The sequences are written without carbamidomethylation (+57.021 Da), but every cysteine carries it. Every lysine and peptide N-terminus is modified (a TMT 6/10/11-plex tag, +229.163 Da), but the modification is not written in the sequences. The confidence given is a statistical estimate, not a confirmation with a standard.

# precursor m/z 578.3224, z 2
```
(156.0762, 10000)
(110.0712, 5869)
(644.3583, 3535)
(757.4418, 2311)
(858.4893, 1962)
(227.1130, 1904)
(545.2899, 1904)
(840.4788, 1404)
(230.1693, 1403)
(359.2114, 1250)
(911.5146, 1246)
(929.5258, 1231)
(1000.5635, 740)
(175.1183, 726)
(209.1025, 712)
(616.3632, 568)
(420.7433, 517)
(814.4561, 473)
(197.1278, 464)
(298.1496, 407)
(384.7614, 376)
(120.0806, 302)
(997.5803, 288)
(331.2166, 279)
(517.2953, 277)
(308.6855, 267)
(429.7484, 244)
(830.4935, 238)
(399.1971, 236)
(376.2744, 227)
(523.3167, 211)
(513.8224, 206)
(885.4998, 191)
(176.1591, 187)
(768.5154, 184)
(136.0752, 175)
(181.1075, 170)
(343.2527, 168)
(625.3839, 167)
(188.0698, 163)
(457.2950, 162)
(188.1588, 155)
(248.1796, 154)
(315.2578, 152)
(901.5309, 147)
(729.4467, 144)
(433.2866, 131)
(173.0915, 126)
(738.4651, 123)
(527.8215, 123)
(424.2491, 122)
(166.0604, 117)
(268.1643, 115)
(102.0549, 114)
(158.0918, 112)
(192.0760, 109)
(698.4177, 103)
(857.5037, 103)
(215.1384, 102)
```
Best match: EWVLTAAH (highly likely); or EWVITAAH (less likely)
The I/L forms fit the peaks equally well.
Modifications: only the fixed ones; Bond coverage: 7 of 7; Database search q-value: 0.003; Residues the ladder does not order: none
Interpreted peaks for the first candidate:
```
(156.0762, 10000) (y1)
(110.0712, 5869) (immonium H)
(644.3583, 3535) (b3)
(757.4418, 2311) (b4)
(858.4893, 1962) (b5)
(227.1130, 1904) (y2)
(545.2899, 1904) (b2)
(840.4788, 1404) (b5-H2O)
(230.1693, 1403) (whole tag)
(359.2114, 1250) (b1)
(911.5146, 1246) (b6-H2O)
(929.5258, 1231) (b6)
(1000.5635, 740) (b7)
(175.1183, 726) (?)
(209.1025, 712) (y2-H2O)
(616.3632, 568) (a3)
(420.7433, 517) (?)
(814.4561, 473) (?)
(197.1278, 464) (int(LT-H2O))
(298.1496, 407) (y3)
(384.7614, 376) (?)
(120.0806, 302) (?)
(997.5803, 288) (?)
(331.2166, 279) (a1)
(517.2953, 277) (a2)
(308.6855, 267) (?)
(429.7484, 244) (?)
(830.4935, 238) (a5)
(399.1971, 236) (y4)
(376.2744, 227) (?)
(523.3167, 211) (?)
(513.8224, 206) (?)
(885.4998, 191) (?)
(176.1591, 187) (?)
(768.5154, 184) (?)
(136.0752, 175) (?)
(181.1075, 170) (?)
(343.2527, 168) (?)
(625.3839, 167) (?)
(188.0698, 163) (?)
(457.2950, 162) (?)
(188.1588, 155) (?)
(248.1796, 154) (?)
(315.2578, 152) (?)
(901.5309, 147) (a6)
(729.4467, 144) (a4)
(433.2866, 131) (?)
(173.0915, 126) (int(TA))
(738.4651, 123) (?)
(527.8215, 123) (?)
(424.2491, 122) (?)
(166.0604, 117) (?)
(268.1643, 115) (?)
(102.0549, 114) (immonium E)
(158.0918, 112) (?)
(192.0760, 109) (?)
(698.4177, 103) (?)
(857.5037, 103) (?)
(215.1384, 102) (int(LT))
```

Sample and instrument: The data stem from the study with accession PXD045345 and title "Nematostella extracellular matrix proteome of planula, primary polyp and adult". Source organism: Nematostella vectensis. Digestion was done with trypsin. Spectra were acquired on Q Exactive.